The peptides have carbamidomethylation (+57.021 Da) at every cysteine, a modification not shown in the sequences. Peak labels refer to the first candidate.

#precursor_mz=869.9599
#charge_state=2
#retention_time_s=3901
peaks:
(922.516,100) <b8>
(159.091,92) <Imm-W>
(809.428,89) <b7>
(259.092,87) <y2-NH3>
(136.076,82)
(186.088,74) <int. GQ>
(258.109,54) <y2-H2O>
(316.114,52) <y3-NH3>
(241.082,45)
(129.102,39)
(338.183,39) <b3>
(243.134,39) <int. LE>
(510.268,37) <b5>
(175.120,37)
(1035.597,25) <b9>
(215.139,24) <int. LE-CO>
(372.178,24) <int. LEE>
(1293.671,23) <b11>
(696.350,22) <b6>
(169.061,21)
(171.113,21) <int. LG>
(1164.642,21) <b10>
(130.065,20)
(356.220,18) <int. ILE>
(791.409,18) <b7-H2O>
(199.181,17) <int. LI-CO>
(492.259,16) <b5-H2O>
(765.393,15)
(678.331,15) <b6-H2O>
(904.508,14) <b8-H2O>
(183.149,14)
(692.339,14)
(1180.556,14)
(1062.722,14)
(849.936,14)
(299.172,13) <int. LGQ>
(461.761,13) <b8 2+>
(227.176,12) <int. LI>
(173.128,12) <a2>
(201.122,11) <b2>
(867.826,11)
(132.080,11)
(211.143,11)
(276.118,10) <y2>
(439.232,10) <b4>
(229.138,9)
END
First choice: SIHTAWLILEELGQE
Match confidence: 0.99
Close rivals: none close
Chemical formula: C79H123N19O25
Error: +6.6 ppm
Explained intensity: 73%
Cleavages seen: 11 of 14
Protein match: Bisphosphoglycerate mutase (BPGM, P07738)
Protein positions: 63-77

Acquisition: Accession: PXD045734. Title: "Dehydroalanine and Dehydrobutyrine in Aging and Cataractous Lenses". The sample is from Homo sapiens. The sample: material: lens fiber cells; extract: urea-insoluble fraction; lens region: inner nucleus. Digestion: trypsin. Spectra were acquired by HCD fragmentation; the instrument was Q Exactive.